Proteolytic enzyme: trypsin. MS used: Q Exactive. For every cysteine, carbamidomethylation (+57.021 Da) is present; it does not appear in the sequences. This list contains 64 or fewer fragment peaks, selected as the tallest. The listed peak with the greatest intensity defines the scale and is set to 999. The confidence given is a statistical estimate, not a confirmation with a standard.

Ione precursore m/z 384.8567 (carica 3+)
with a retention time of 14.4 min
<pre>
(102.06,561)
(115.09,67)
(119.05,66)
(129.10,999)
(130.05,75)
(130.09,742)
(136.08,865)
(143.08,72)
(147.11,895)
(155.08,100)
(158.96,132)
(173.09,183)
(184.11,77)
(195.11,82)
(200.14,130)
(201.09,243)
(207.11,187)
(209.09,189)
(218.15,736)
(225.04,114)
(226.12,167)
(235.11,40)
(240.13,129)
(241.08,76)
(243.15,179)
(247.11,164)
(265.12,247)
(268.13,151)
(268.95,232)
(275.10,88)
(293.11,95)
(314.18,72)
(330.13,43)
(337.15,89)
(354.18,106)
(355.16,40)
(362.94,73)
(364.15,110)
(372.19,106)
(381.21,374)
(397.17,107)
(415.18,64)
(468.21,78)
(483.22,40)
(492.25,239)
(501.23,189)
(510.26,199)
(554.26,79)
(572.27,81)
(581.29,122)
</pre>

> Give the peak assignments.
y1-18 at 129.10, y1 at 147.11, imm. Y at 136.08, y1-17 at 130.09, y2 at 218.15, imm. E at 102.06, y3 at 381.21, internal-EY-28 at 265.12, internal-EA at 201.09, y4-18 at 492.25, y4 at 510.26, b4 at 501.23, internal-YA-28 at 207.11, internal-EA-28 at 173.09, b2 at 243.15, b2-17 at 226.12, y2-18 at 200.14, y5 at 581.29, internal-AEY at 364.15, b3 at 372.19, b3-18 at 354.18, internal-EY at 293.11, internal-EY-18 at 275.10, b5 at 572.27, b5-18 at 554.26, b8(2+) at 468.21, internal-AA at 143.08, internal-AA-28 at 115.09, internal-EEA at 330.13, b3-17 at 355.16, b4-18 at 483.22, internal-YA at 235.11

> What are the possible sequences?
NKEEAAEYAK, probability 0.99

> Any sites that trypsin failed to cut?
missed=1; after K2.

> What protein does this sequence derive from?
Small ribosomal subunit protein eS6 (Rps6, P62754), residues 202 to 211.

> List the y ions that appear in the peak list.
y1, y2, y3, y4 and y5.